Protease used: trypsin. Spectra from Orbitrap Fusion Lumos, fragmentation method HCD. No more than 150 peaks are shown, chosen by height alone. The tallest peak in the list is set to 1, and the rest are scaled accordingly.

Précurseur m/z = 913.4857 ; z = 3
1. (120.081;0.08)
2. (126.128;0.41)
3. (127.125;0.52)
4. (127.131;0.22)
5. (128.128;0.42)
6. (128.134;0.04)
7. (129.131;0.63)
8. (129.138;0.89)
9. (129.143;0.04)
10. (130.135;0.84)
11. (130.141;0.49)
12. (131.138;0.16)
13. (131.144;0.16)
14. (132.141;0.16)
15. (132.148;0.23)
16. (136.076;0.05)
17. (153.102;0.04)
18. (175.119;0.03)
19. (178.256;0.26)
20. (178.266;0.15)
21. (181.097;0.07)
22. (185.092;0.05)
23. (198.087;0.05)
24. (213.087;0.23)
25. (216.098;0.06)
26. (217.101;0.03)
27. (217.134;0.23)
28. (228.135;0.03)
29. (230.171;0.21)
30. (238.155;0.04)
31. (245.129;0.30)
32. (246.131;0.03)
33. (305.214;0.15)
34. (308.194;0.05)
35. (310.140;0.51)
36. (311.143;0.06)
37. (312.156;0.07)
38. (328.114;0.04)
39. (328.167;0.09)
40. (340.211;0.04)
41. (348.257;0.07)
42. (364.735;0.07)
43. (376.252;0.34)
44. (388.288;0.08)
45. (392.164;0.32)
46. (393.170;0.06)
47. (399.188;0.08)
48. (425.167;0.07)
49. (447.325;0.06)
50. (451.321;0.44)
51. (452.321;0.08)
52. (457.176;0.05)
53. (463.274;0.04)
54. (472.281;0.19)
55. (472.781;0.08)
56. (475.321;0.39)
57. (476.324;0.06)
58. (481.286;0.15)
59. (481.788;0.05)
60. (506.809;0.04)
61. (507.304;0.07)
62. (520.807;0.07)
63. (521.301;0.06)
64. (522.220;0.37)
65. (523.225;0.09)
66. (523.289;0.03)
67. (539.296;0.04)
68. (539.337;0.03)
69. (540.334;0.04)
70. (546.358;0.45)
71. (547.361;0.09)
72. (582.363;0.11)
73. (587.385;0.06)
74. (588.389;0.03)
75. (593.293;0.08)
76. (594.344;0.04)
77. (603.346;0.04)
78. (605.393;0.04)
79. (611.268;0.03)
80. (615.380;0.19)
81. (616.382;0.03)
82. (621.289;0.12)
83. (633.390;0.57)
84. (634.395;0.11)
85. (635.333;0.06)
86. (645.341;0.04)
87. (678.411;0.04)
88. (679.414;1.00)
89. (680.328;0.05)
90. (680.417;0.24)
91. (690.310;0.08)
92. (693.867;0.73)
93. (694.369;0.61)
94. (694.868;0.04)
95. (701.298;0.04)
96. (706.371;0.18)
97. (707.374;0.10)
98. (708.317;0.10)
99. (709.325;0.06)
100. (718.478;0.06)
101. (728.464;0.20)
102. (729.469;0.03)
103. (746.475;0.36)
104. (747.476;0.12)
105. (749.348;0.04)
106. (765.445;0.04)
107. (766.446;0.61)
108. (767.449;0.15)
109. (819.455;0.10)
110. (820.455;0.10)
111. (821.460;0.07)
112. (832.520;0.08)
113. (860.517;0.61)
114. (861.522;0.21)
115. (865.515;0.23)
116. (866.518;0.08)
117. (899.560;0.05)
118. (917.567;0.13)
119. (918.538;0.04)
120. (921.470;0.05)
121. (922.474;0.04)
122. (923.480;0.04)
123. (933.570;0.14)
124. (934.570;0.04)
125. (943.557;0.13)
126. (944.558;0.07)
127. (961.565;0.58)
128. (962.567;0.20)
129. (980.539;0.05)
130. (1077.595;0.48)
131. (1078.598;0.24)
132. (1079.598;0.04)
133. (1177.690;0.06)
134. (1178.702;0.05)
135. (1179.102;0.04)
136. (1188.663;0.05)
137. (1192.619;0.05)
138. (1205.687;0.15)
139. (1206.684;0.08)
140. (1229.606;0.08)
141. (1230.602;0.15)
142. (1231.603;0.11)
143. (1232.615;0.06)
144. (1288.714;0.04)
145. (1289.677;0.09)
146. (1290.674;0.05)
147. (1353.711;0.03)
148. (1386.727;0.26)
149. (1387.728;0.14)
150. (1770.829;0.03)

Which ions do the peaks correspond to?
120.081 = immonium F, 126.128 = reporter ion, 127.125 = reporter ion, 127.131 = reporter ion, 128.128 = reporter ion, 128.134 = reporter ion, 129.131 = reporter ion, 129.138 = reporter ion, 129.143 = reporter ion, 130.135 = reporter ion, 130.141 = reporter ion, 131.138 = reporter ion, 131.144 = reporter ion, 132.141 = reporter ion, 132.148 = reporter ion, 185.092 = int. SP, 198.087 = int. NT-18, 213.087 = int. PD, 216.098 = int. NT, 217.134 = int. PF-28, 228.135 = int. LN, 245.129 = int. PF, 246.131 = int. PF iso1, 305.214 = tag ion, 310.140 = int. PPD, 311.143 = int. PPD iso1, 312.156 = int. PDV, 328.114 = int. DPD, 340.211 = y3^2, 348.257 = a1, 376.252 = b1, 392.164 = int. PFM[+15.9949], 393.170 = int. PFM[+15.9949] iso1, 399.188 = int. PDVS, 425.167 = int. PDPD, 447.325 = a2, 451.321 = y1, 452.321 = y1 iso1, 457.176 = int. M[+15.9949]PPD, 475.321 = b2, 476.324 = b2 iso1, 522.220 = int. PPDPD, 523.225 = int. PPDPD iso1, 539.296 = y7^2, 546.358 = b3, 547.361 = b3 iso1, 582.363 = y2, 605.393 = a4, 611.268 = int. PDPDVS, 615.380 = b4-18, 616.382 = b4-18 iso1, 621.289 = int. PPDPDV, 633.390 = b4, 634.395 = b4 iso1, 645.341 = y9^2, 679.414 = y3, 680.417 = y3 iso1, 693.867 = y10^2, 694.369 = y10^2 iso1, 694.868 = y10^2 iso2, 701.298 = int. PFM[+15.9949]PPD, 718.478 = a5, 728.464 = b5-18, 729.469 = b5-18 iso1, 746.475 = b5, 747.476 = b5 iso1, 766.446 = y4, 767.449 = y4 iso1, 832.520 = a6, 860.517 = b6, 861.522 = b6 iso1, 865.515 = y5, 866.518 = y5 iso1, 933.570 = a7, 934.570 = a7 iso1, 943.557 = b7-18, 944.558 = b7-18 iso1, 961.565 = b7, 962.567 = b7 iso1, 980.539 = y6, 1077.595 = y7, 1078.598 = y7 iso1, 1079.598 = y7 iso2, 1177.690 = a9, 1178.702 = a9 iso1, 1188.663 = b9-17, 1192.619 = y8, 1205.687 = b9, 1206.684 = b9 iso1, 1289.677 = y9, 1290.674 = y9 iso1, 1386.727 = y10, 1387.728 = y10 iso1

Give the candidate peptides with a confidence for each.
1. [+304.2071]-AVASLNTPFM[+15.9949]PPDPDVSPMK[+304.2071] 99%